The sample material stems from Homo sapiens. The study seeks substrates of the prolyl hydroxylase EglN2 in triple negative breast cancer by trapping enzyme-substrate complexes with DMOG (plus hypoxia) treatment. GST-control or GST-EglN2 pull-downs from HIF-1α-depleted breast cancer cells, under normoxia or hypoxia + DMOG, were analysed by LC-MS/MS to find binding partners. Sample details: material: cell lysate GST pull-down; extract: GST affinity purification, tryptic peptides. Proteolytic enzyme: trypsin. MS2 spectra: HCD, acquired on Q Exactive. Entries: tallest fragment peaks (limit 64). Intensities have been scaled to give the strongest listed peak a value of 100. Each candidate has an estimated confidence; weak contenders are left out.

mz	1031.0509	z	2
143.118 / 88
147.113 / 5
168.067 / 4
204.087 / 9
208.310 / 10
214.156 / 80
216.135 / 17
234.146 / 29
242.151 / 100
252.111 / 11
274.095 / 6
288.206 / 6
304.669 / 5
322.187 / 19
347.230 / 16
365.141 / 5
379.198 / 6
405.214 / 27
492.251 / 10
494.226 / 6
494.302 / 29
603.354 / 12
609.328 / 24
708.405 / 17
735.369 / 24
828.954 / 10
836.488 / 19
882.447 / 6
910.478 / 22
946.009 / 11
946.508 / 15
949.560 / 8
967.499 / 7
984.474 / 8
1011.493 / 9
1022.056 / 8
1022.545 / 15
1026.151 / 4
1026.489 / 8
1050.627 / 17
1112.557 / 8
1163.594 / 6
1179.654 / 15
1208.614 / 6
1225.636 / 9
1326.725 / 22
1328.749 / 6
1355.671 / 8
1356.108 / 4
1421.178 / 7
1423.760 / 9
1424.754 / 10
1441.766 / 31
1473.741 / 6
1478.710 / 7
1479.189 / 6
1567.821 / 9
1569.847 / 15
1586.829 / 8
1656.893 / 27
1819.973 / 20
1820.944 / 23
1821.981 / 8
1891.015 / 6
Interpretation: [+57.0215]-IAYSKDFETLKVDFLSK
Certainty: strong
Alternatives: n/a
Mass error: +2.1 ppm
Share of listed intensity explained: 79%
Bond coverage: 16 of 16
Organism: Schistosoma japonicum
Stretches of unproven order: none
What each peak is:
- 242.15: b2
- 143.12: a1
- 214.16: a2
- 1441.77: y12
- 234.15: y2
- 494.30: y4
- 405.21: b3
- 1656.89: y14
- 609.33: y5
- 735.37: b6
- 910.48: y15²⁺
- 1326.73: y11
- 1819.97: y15
- 836.49: y7
- 216.14: y2-H2O
- 1050.63: y9
- 708.41: y6
- 347.23: y3
- 1022.55: precursor-NH3²⁺
- 946.51: y16²⁺ 13C
- 1569.85: y13
- 1179.65: y10
- 946.01: y16²⁺
- 1424.75: y12-NH3
- 492.25: b4
- 828.95: y14²⁺
- 1567.82: b13
- 1011.49: b8
- 1423.76: y12-H2O
- 1225.64: b10
- 949.56: y8
- 1022.06: precursor-H2O²⁺
- 379.20: YSK internal
- 1891.02: y16
- 1208.61: b10-NH3
- 882.45: b7
- 494.23: YSKD internal
- 147.11: y1